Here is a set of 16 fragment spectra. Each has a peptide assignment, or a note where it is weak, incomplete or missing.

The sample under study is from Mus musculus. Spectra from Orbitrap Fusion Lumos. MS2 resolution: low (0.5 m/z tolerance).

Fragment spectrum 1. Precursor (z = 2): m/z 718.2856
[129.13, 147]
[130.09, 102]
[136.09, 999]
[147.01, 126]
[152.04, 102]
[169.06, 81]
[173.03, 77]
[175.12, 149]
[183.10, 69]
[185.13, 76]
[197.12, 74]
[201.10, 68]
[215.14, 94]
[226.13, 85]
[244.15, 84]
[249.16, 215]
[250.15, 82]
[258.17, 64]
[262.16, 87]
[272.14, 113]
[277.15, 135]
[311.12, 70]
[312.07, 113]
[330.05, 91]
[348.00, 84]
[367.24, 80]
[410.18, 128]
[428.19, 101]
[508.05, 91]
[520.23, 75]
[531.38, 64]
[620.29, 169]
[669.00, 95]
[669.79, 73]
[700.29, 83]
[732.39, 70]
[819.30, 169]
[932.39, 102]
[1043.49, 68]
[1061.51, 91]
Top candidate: YLEIDS(+79.97)DEESR, probability 98%
From protein: Protein SDA1 homolog (Sdad1, Q80UZ2); Residues the ladder does not order: Y1-L2, E3-D7
What each peak is: y1 = 175.12, y2-H2O = 244.15, a2 = 249.16, y2 = 262.16, b2 = 277.15, y7-H3PO4++ = 410.18, y4 = 520.23, y9-H3PO4++ = 531.38, y7-H3PO4 = 819.30, y8-H3PO4 = 932.39, y9-H3PO4 = 1061.51

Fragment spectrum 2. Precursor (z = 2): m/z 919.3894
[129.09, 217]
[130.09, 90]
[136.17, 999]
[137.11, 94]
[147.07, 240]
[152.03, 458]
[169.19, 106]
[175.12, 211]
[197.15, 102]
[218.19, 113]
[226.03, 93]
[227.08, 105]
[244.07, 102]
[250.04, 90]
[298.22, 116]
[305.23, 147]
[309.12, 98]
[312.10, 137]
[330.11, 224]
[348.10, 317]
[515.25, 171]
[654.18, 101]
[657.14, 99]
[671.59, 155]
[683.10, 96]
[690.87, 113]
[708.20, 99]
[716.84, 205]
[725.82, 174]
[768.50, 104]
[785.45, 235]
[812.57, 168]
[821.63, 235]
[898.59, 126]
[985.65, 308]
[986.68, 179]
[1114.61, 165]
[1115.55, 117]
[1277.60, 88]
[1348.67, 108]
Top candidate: SSS(+79.97)S(+79.97)SQESLNRPLSAK, probability 40% or SSS(+79.97)SS(+79.97)QESLNRPLSAK, probability 25% or SSSS(+79.97)S(+79.97)QESLNRPLSAK, probability 20%
Too few site-determining ions to place the modification firmly.
From protein: CLIP-associating protein 1 (Clasp1, Q80TV8)
What each peak is, assuming the first: y1-H2O = 129.09, a2 or y1 = 147.07, b2 = 175.12, y2 = 218.19, b3-H3PO4 = 244.07, y3 = 305.23, y5 = 515.25, y6 = 671.59, y7-NH3 = 768.50, y7 = 785.45, y8 = 898.59, y9 = 985.65, y9 13C = 986.68, y10 = 1114.61, y10 13C = 1115.55

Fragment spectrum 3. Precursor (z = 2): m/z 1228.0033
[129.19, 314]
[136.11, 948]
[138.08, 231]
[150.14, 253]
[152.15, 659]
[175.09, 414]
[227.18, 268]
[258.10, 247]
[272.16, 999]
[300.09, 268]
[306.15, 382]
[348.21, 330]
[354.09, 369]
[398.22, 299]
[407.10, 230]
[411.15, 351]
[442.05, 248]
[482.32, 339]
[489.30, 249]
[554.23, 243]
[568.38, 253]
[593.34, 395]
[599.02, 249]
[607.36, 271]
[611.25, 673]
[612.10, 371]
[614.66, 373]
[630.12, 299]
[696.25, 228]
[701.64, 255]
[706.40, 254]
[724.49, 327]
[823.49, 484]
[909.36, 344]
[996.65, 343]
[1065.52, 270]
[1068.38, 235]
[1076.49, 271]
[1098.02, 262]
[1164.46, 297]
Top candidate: TDHGAEIVYKS(+79.97)PVVS(+79.97)GDTS(+79.97)PR, probability 60% or TDHGAEIVY(+79.97)KS(+79.97)PVVSGDTS(+79.97)PR, probability 30%
Too few site-determining ions to place the modification firmly.
From protein: Microtubule-associated protein tau (Mapt, P10637)
What each peak is, assuming the first: Y immonium = 136.11, y1 = 175.09, y2 = 272.16, b3 = 354.09, b4 = 411.15, b5 = 482.32, b6 = 611.25, a7 = 696.25, b7-H2O = 706.40, b7 = 724.49, b8 or b15-H3PO4++ = 823.49, b17-H3PO4++ = 909.36, y10-H3PO4 = 1076.49

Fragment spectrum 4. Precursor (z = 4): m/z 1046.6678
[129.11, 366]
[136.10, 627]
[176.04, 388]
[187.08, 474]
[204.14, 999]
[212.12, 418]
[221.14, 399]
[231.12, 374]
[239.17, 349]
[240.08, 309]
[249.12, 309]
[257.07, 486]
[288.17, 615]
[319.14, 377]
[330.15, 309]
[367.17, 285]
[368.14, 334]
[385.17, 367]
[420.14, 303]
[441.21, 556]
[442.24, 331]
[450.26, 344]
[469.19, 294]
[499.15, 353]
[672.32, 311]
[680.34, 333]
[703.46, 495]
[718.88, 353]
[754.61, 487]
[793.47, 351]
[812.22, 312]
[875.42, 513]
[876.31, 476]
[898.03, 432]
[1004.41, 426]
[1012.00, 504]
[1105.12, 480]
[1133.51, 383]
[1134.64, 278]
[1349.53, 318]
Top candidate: unidentified

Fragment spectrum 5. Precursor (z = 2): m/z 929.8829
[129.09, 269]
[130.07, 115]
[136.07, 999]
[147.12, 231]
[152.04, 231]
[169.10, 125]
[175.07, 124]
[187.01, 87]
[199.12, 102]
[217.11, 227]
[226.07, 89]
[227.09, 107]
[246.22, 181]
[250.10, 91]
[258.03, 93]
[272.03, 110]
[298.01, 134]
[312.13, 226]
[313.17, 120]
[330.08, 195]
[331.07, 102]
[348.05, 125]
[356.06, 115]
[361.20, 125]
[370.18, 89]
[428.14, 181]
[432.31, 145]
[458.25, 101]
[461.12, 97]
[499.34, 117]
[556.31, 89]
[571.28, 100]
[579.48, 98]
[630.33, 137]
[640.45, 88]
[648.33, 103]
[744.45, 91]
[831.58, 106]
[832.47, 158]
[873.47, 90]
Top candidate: VSEEDQSLENS(+79.97)EADVK, probability 65% or VSEEDQS(+79.97)LENSEADVK, probability 20% or VS(+79.97)EEDQSLENSEADVK, probability 15%
Too few site-determining ions to place the modification firmly.
From protein: ATP-binding cassette sub-family A member 2 (Abca2, P41234)
What each peak is, assuming the first: y1-H2O = 129.09, y1 = 147.12, b2-H2O = 169.10, b2 = 187.01, y2 = 246.22, b3-H2O = 298.01, y3 = 361.20, y4 = 432.31, y6-H3PO4 = 630.33, y7-H3PO4 = 744.45, y8-H3PO4 = 873.47

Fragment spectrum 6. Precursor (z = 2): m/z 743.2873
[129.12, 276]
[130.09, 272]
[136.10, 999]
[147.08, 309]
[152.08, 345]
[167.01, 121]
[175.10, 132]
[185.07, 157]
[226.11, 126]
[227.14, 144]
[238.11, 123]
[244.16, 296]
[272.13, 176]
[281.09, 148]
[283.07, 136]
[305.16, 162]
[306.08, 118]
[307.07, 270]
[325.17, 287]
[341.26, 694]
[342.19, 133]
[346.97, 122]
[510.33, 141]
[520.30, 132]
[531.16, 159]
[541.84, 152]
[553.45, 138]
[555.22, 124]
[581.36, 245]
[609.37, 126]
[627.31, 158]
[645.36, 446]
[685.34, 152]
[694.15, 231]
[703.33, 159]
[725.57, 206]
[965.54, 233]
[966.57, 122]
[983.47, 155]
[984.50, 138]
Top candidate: S(+79.97)PGTPAGEGSGS(+79.97)PPK, probability 35% or SPGT(+79.97)PAGEGSGS(+79.97)PPK, probability 30% or S(+79.97)PGTPAGEGS(+79.97)GSPPK, probability 15% or SPGT(+79.97)PAGEGS(+79.97)GSPPK, probability 15%
Too few site-determining ions to place the modification firmly.
From protein: Alpha-adducin (Add1, Q9QYC0)
What each peak is, assuming the first: y1-H2O = 129.12, y1 = 147.08, b2-H3PO4 = 167.01, y2-H2O = 226.11, y2-NH3 = 227.14, y2 = 244.16, b4-H3PO4 = 325.17, y3 = 341.26, b5 = 520.30, y11-H3PO4 = 965.54

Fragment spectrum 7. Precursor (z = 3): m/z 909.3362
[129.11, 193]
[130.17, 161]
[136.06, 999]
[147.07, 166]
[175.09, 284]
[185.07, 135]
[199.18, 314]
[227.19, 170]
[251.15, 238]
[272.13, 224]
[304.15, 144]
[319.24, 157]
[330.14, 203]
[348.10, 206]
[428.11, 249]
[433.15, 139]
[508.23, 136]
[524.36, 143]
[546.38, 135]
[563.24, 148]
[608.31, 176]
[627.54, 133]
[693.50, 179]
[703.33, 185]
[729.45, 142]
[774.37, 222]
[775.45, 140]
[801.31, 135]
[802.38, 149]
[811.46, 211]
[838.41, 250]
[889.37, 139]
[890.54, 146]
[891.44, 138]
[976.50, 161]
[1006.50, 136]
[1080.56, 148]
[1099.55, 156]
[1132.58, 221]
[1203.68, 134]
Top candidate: unidentified

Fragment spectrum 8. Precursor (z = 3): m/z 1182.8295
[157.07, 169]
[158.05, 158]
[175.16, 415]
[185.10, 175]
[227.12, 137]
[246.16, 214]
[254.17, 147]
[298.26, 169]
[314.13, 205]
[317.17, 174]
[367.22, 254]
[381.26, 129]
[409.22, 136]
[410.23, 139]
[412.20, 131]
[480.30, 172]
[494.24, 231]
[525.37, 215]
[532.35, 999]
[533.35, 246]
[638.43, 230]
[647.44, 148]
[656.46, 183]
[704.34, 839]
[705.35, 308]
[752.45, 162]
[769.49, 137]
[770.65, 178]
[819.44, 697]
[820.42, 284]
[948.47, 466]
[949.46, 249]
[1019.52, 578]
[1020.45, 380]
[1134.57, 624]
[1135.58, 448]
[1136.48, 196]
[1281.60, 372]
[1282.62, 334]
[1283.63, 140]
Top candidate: ALLGTSLLLDGVES(+79.97)ES(+79.97)DEEFFDAEDGDSQAAR, probability 98%
From protein: Intermembrane lipid transfer protein VPS13C (Vps13c, Q8BX70); Residues the ladder does not order: A1-L2, G4-L7, L9-F20, S28-Q29
What each peak is: y1-H2O or a2 = 157.07, y1 = 175.16, b2 = 185.10, y2 = 246.16, b3 = 298.26, y3 = 317.17, y8++ = 410.23, b6-H2O = 525.37, y5 = 532.35, y5 13C = 533.35, b7-H2O = 638.43, y6 = 647.44, b7 = 656.46, y7 = 704.34, y7 13C = 705.35, b8 = 769.49, y8 = 819.44, y8 13C = 820.42, y9 = 948.47, y9 13C = 949.46, y10 = 1019.52, y10 13C = 1020.45, y11 = 1134.57, y11 13C = 1135.58, y12 = 1281.60, y12 13C = 1282.62

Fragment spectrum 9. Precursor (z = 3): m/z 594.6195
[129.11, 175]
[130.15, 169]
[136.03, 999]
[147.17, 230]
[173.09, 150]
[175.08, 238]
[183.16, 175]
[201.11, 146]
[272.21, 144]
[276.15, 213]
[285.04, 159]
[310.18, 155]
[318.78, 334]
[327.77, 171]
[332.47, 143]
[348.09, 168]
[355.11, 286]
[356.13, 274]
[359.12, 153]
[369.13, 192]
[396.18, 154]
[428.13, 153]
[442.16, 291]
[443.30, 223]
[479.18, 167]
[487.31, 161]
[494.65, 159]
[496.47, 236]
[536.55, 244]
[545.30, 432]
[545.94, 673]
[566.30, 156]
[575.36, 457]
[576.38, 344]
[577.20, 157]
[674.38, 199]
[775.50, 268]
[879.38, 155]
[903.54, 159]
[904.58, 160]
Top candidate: none found

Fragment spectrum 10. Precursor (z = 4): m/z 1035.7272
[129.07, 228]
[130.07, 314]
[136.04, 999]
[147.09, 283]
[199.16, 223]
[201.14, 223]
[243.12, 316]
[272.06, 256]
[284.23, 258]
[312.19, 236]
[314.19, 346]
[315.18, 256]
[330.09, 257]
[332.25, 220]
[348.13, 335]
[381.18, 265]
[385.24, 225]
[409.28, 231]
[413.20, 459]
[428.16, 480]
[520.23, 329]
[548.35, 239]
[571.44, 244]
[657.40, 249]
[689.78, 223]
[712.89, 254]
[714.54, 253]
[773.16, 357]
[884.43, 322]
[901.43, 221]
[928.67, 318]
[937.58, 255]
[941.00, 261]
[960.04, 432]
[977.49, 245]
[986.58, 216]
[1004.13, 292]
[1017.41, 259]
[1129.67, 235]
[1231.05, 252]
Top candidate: none found

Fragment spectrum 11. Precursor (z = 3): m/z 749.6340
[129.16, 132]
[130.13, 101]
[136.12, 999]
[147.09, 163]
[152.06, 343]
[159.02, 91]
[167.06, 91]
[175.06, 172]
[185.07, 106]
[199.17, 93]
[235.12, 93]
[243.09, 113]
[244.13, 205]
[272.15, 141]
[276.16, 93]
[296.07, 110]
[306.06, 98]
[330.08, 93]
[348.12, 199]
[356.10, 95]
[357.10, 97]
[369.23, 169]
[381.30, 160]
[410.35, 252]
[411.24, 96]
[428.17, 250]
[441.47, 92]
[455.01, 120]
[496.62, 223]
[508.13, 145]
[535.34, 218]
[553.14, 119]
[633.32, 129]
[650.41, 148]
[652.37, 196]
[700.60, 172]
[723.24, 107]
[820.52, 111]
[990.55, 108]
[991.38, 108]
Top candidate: DEHGGHQFLT(+79.97)PDEAPS(+79.97)PPR, probability 99%
From protein: Palmitoyltransferase ZDHHC14 (Zdhhc14, Q8BQQ1); Residues the ladder does not order: D1-Q7, L9-P11, D12-S16
What each peak is: y1 = 175.06, y2 = 272.15, y3 = 369.23, b7++ = 381.30, b8++ = 455.01, y5-H3PO4 = 535.34, y5 or b6 = 633.32, b11++ = 650.41, b13-H3PO4++ = 723.24

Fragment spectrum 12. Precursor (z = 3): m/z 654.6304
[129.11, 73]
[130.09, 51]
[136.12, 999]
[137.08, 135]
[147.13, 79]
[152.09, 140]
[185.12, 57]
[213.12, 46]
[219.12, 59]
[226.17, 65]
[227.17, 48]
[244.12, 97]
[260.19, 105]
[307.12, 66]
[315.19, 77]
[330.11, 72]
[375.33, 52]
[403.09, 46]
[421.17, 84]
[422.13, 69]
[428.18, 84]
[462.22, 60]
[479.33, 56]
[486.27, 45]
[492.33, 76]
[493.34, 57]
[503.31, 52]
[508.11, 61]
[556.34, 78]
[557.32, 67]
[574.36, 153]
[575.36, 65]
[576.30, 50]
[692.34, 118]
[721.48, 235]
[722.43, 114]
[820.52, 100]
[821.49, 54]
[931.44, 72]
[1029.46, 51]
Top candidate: DKS(+79.97)DSETEGLVFAQDLK, probability 45% or DKSDS(+79.97)ETEGLVFAQDLK, probability 35% or DKSDSET(+79.97)EGLVFAQDLK, probability 15%
Too few site-determining ions to place the modification firmly.
From protein: Band 4.1-like protein 1 (Epb41l1, Q9Z2H5)
What each peak is, assuming the first: y1-H2O = 129.11, y1 = 147.13, b2-H2O = 226.17, b2 = 244.12, y2 = 260.19, b5++ = 307.12, y3 = 375.33, b4-H3PO4 = 428.18, y4-NH3 = 486.27, y4 = 503.31, b4-H2O = 508.11, y5-H2O = 556.34, y5 = 574.36, y5 13C = 575.36, y6 or b13-H2O++ = 721.48, y7 = 820.52, y7 13C = 821.49, b9-H3PO4 = 931.44, b9 = 1029.46

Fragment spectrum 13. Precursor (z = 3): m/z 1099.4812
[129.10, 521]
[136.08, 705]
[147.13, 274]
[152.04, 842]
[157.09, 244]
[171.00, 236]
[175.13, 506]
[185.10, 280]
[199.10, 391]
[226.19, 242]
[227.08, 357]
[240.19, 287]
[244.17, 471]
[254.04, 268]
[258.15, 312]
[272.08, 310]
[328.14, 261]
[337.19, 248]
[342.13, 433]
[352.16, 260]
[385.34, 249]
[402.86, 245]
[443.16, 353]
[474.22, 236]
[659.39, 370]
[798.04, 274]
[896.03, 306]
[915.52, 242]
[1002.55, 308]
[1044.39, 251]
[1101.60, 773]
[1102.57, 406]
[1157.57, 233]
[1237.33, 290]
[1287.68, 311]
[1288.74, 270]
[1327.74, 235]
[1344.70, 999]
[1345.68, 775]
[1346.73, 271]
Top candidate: no confident match

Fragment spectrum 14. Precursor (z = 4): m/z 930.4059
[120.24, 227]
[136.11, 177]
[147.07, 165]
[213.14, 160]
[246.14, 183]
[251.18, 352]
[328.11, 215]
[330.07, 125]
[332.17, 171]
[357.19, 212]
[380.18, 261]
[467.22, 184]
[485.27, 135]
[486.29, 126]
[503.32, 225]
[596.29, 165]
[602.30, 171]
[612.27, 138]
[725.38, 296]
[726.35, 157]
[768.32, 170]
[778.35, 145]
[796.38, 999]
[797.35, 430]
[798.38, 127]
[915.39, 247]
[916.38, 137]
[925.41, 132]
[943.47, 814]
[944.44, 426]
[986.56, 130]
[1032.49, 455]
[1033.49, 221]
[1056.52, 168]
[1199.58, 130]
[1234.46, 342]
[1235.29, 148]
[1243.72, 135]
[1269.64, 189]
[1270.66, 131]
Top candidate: LHESEEAFIPDDSSQYRT(+79.97)PS(+79.97)PGEQQQVQEVK, probability 55% or LHESEEAFIPDDS(+79.97)SQYRTPS(+79.97)PGEQQQVQEVK, probability 10% or LHESEEAFIPDDSS(+79.97)QYRTPS(+79.97)PGEQQQVQEVK, probability 10% or LHESEEAFIPDDS(+79.97)SQYRT(+79.97)PSPGEQQQVQEVK, probability 5%
Too few site-determining ions to place the modification firmly.
From protein: Small membrane A-kinase anchor protein (Q9CPS8)
What each peak is, assuming the first: F immonium = 120.24, Y immonium = 136.11, y1 = 147.07, y2 = 246.14, b2 = 251.18, y3-H2O = 357.19, b3 = 380.18, b4 = 467.22, y4-H2O = 485.27, y4 = 503.32, b5 = 596.29, y5 = 602.30, b6 = 725.38, b6 13C = 726.35, b7-H2O = 778.35, b7 = 796.38, b7 13C = 797.35, a8 = 915.39, b8 = 943.47, b8 13C = 944.44, y8 = 986.56, y17-H3PO4++ = 1032.49, b9 = 1056.52, y21-H3PO4++ = 1234.46, y11 = 1269.64, y11 13C = 1270.66

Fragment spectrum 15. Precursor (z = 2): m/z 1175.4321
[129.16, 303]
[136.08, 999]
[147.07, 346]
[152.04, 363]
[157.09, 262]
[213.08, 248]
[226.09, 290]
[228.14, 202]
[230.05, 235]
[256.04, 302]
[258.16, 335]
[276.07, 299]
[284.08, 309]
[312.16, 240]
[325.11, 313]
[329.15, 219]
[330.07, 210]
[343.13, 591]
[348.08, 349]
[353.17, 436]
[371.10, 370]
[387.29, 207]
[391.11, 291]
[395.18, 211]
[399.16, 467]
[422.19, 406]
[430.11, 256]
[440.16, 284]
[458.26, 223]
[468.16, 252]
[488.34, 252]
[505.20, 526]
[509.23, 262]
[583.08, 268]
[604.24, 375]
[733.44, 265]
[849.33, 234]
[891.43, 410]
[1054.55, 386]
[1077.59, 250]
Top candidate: (-17.03)-QDGSSSAS(+79.97)DPDADYSAEVNDEK, probability 45% or (-17.03)-QDGSSS(+79.97)ASDPDADYSAEVNDEK, probability 35% or (-17.03)-QDGSS(+79.97)SASDPDADYSAEVNDEK, probability 15%
Too few site-determining ions to place the modification firmly.
From protein: Ankyrin-2 (Ank2, Q8C8R3)
What each peak is, assuming the first: y1-H2O = 129.16, Y immonium = 136.08, y1 = 147.07, a3 = 256.04, y2-H2O = 258.16, y2 = 276.07, b3 = 284.08, a4 = 343.13, b4-H2O = 353.17, b4 = 371.10, y3 = 391.11, a5 = 430.11, b5-H2O = 440.16, b5 = 458.26, y4 = 505.20, y5 = 604.24, y6 = 733.44, y8 = 891.43, y9 = 1054.55

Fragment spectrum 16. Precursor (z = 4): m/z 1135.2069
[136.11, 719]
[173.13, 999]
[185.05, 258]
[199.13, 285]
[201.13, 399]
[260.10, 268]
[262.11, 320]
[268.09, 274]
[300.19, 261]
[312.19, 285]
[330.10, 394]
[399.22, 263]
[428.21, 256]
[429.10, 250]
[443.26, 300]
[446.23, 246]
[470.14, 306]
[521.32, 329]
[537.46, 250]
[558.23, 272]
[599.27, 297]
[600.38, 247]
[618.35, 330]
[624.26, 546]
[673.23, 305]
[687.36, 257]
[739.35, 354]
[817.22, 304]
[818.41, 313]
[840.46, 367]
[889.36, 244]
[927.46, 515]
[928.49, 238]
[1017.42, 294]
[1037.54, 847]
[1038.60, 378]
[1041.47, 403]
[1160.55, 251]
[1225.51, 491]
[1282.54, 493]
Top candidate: unidentified